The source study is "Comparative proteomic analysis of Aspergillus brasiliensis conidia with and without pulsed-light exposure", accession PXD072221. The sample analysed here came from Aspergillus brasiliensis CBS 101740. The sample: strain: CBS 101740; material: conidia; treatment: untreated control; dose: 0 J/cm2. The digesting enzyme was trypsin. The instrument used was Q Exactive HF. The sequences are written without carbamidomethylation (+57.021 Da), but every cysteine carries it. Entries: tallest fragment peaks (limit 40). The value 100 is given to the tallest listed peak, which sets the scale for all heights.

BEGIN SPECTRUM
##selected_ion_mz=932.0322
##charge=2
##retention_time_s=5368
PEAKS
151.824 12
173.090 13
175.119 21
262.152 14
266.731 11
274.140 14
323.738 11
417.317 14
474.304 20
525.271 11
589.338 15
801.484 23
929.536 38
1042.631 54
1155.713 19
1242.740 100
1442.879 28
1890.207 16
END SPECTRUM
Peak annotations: y_1 175.119; y_4 474.304; y_5 589.338; y_7 801.484; y_8 929.536; y_9 1042.631; y_10 1155.713; y_11 1242.740; y_13 1442.879; b_2 173.090; b_3 274.140
What it could be:
1. TATFSISILQVIDTVVR (99%)
Modified residues: none
Molecular formula: C84H143N21O26
Monoisotopic mass: 1862.0513 Da
Precursor mass error: -0.8 ppm
Share of listed intensity explained: 79%
Cleavages seen: 11 of 16
Protein: ATP-dependent RNA helicase FAL1 (ASPBRDRAFT_71910, A0A1L9UW26)
Position in protein: 76-92
Neutral mass: 1862.050 Da